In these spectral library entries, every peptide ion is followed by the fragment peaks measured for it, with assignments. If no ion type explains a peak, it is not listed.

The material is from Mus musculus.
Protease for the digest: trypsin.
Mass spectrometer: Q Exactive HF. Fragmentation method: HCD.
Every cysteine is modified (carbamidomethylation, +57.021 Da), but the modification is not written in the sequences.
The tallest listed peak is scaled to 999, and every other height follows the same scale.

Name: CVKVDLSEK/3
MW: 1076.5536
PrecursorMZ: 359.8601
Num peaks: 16
129.103 999 y1-H2O
130.087 490 y1-NH3
133.043 71 a1
147.113 519 y1
232.112 250 a2
258.145 150 y2-H2O
260.107 68 b2
276.156 50 y2
343.197 85 internal-KVD
363.188 234 y3
470.242 63 b4-NH3
476.273 83 y4
585.271 71 b5-NH3
591.299 49 y5
602.297 73 b5
690.371 66 y6
Match confidence: 99%